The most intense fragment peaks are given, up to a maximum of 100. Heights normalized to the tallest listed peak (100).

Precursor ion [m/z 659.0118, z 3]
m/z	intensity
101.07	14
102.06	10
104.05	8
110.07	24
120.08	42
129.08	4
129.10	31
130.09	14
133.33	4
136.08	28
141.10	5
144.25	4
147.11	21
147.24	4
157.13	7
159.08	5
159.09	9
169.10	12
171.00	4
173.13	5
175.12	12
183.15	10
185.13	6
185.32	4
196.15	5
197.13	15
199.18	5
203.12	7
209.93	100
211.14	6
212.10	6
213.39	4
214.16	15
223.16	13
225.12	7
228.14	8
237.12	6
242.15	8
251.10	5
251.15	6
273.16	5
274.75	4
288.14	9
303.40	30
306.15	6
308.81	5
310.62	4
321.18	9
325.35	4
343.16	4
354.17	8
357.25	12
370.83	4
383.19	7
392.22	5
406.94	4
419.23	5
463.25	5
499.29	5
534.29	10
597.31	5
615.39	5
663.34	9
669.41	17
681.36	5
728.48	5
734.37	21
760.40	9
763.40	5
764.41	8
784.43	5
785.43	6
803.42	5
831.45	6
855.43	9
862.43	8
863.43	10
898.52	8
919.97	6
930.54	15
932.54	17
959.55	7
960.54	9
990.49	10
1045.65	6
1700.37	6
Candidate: QLEMLKELQQAEAAASSK (99%)
Mods: none | Chemical formula: C83H143N23O30S | Precursor mass error: +2.2 ppm | Share of listed intensity explained: 27% | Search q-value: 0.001 | Source protein: Small ribosomal subunit protein uS15m (bonsai, Q8WTC1) | Position in protein: 255-272 | Observed mass: 1974.014 Da
Fragment assignments: 147.11 -> y_1, 321.18 -> y_3, 392.22 -> y_4, 463.25 -> y_5, 534.29 -> y_6, 663.34 -> y_7, 734.37 -> y_8, 862.43 -> y_9, 990.49 -> y_10, 242.15 -> b_2, 129.10 -> y_1-H2O, 130.09 -> y_1-NH3, 225.12 -> b_2-NH3, 354.17 -> b_3-NH3, 597.31 -> b_5-H2O, 855.43 -> b_7-NH3, 101.07 -> a_1, 214.16 -> a_2, 343.16 -> AEAA internal, 499.29 -> KELQ internal, 102.06 -> imm. E, 104.05 -> imm. M

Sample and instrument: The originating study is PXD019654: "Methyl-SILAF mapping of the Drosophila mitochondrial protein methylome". The sample was sourced from Drosophila melanogaster. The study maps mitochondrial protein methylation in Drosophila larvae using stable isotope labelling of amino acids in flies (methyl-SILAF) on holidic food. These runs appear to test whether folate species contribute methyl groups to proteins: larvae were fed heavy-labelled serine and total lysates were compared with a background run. The enzyme used for digestion was trypsin. MS2 fragmentation method: HCD.